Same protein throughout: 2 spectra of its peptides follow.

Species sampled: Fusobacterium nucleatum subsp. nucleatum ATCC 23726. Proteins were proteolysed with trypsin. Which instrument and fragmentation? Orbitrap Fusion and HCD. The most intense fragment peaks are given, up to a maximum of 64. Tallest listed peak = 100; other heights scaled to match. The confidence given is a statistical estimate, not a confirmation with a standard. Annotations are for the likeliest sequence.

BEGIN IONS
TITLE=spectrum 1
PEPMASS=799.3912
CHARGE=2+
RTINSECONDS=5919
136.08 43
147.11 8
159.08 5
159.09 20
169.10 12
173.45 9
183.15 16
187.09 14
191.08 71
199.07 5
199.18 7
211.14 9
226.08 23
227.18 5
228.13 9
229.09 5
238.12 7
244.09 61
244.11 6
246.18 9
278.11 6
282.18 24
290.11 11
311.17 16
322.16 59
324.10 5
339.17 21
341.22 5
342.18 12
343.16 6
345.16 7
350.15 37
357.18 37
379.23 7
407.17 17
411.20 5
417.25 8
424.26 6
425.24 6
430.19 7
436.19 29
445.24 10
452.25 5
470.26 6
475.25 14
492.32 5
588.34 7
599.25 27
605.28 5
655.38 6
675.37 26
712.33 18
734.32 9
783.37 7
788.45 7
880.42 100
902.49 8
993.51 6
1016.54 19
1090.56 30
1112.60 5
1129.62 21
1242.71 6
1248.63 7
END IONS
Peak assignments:
ion	m/z
y1	147.11
y3	436.19
y4	599.25
y5	712.33
y6	783.37
y7	880.42
y8	993.51
y9	1090.56
y11	1248.63
b2	350.15
b3	407.17
b5	605.28
a2	322.16
internal GT	159.08
internal PA	169.10
internal PI-CO	183.15
internal PI	211.14
internal WG	244.11
internal IPA	282.18
internal YC[Carbamidomethyl]	324.10
internal WGT	345.16
internal PIPA	379.23
internal PALY	445.24
internal PIPAL	492.32
internal PIPALY	655.38
internal PALYC[Carbamidomethyl]E	734.32
Imm-Y	136.08
Imm-W	159.09
Best match: YWGTPIPALYC[Carbamidomethyl]EK
P(correct): 99%
Likely co-fragmented peptide: ENLILNNISLNDVK (2+, m/z 799.94): b2 244.09, y2 246.18, b3 357.18, b4 470.26, y4 475.25, y5 588.34, y6 675.37, y7 788.45, y8 902.49, y9 1016.54, y10 1129.62, y11 1242.71

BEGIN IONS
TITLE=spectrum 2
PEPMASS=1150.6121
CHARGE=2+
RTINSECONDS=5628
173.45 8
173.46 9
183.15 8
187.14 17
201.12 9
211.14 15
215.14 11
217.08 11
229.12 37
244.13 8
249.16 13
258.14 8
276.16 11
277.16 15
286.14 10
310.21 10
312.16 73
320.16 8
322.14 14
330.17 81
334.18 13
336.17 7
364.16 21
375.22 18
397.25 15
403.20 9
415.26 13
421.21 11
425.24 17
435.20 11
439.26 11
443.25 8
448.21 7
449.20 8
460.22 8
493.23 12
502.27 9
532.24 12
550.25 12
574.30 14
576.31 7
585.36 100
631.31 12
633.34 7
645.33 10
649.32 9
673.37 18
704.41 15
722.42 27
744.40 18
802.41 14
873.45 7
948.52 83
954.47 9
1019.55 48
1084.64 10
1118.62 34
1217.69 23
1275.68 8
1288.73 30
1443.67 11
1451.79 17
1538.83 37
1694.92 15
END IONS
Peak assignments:
ion	m/z
y2	276.16
y3	375.22
y5	585.36
y6	722.42
y8	948.52
y9	1019.55
y10	1118.62
y11	1217.69
y12	1288.73
y13	1451.79
y14	1538.83
y16	1694.92
b2	229.12
b3	330.17
b4	443.25
y2-H2O	258.14
y6-H2O	704.41
b3-H2O	312.16
b4-H2O	425.24
b6-H2O	645.33
a2	201.12
a4	415.26
internal PI-CO	183.15
internal TI-CO	187.14
internal PI	211.14
internal TI	215.14
internal DT	217.08
internal GVS	244.13
internal IY-CO	249.16
internal IY	277.16
internal PIV	310.21
internal YGV	320.16
internal SYA	322.14
internal IYG	334.18
internal PEH	364.16
internal VSYA	421.21
internal APEH	435.20
internal PIVE	439.26
internal DTIY	493.23
internal PEHPI	574.30
internal PEHPIV	673.37
Best match: IDTIYGVSYAVVAPEHPIVEK
P(correct): 99%

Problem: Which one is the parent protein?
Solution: Leucine--tRNA ligase (leuS, Q8RIQ3).

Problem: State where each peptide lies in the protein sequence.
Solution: IDTIYGVSYAVVAPEHPIVEK (252-272), YWGTPIPALYCEK (427-439).

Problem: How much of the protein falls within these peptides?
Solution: 4% of the protein: 34 of 859 residues.